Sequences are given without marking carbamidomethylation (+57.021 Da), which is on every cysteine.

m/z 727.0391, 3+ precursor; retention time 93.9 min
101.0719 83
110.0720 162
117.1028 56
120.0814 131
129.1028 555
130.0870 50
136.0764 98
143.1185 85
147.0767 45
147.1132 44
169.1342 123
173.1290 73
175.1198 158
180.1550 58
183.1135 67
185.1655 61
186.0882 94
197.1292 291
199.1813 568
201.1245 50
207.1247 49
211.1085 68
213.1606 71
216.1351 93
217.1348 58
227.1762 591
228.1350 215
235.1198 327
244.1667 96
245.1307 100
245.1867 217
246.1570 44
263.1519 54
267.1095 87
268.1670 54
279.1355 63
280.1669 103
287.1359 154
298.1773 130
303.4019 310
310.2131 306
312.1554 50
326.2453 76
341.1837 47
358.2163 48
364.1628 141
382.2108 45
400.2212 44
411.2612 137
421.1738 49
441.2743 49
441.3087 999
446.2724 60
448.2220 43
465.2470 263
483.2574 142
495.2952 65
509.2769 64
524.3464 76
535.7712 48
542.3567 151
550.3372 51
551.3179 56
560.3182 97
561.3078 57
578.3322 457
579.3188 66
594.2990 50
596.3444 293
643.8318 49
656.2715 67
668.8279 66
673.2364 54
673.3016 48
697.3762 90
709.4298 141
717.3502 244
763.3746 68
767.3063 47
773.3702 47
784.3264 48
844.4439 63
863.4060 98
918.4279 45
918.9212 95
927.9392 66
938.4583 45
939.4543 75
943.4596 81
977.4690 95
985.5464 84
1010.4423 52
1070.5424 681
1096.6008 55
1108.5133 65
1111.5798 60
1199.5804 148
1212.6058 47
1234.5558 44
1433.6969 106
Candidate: LLVQYEPHEPEFHNISAR, probability 0.99
Modified residues: none
Chemical formula: C99H147N27O29
Monoisotopic mass: 2178.0858 Da
Cleavages seen: 13 of 17
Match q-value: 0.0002
Observed mass: 2178.095 Da
Order taken from the database: Y5-E6, P10-E11, I15-S16
Assigned peaks: y1 = 175.1198, y2 = 246.1570, y4 = 446.2724, y5 = 560.3182, y6 = 697.3762, y7 = 844.4439, y9 = 1070.5424, y9^2 = 535.7712, y10 = 1199.5804, y11^2 = 668.8279, y12 = 1433.6969, y12^2 = 717.3502, y14^2 = 863.4060, b2 = 227.1762, b3 = 326.2453, y15-H2O^2 = 918.4279, y15-NH3^2 = 918.9212, a2 = 199.1813, EPH internal = 364.1628, QYE internal = 421.1738, immonium Q = 101.0719, immonium H = 110.0720, immonium F = 120.0814, immonium Y = 136.0764

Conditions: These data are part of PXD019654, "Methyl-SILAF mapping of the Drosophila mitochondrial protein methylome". The sample was sourced from Drosophila melanogaster. Proteins were cut into peptides with trypsin. Fragmented by HCD.